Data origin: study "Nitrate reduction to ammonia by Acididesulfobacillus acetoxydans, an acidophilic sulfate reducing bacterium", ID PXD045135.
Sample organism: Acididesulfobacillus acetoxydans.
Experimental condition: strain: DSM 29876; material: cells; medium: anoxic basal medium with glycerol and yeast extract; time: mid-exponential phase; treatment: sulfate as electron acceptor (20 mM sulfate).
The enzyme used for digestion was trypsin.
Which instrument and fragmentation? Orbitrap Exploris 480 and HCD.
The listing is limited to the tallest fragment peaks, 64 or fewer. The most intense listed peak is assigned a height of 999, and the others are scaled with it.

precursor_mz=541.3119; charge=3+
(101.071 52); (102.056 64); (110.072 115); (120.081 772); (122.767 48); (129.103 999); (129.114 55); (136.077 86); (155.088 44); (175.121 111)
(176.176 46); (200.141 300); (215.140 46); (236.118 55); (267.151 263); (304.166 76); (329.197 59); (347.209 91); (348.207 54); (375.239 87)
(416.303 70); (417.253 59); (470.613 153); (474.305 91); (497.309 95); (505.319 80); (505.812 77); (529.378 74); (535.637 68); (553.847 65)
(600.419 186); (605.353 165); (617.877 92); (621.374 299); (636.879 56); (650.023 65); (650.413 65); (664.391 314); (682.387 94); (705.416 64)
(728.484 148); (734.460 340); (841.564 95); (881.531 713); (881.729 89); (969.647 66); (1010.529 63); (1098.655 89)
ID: FFTQEQLQALLKR, probability 0.99
Modified residues: none
Molecular formula: C75H120N20O20
Calculated mass: 1620.8988 Da
Share of listed intensity explained: 39%
Bond coverage: 8 of 12
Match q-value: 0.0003
Protein: Aspartate--tRNA(Asp/Asn) ligase (aspS, A0A8S0WGA1)
Position in protein: 373-385
Taxon: Acididesulfobacillus acetoxydans
Peak identities:
| m/z | ion |
|---|---|
| 120.081 | immonium F |
| 664.391 | y11^2 |
| 200.141 | y3-NH3^2 |
| 267.151 | a2 |
| 600.419 | y5 |
| 605.353 | y10-NH3^2 |
| 728.484 | y6 |
| 175.121 | y1 |
| 841.564 | y7 |
| 1098.655 | y9 |
| 529.378 | y4 |
| 416.303 | y3 |
| 535.637 | p-NH3^3 |
| 102.056 | immonium E |
| 129.114 | immonium R |
| 101.071 | immonium Q |
Apparently also in the isolation window: AKFLFVLSR, 2+, precursor 540.84. Ions: b3 347.209, y3 375.239, y4 474.305, y5 621.374, y6 734.460, y7 881.531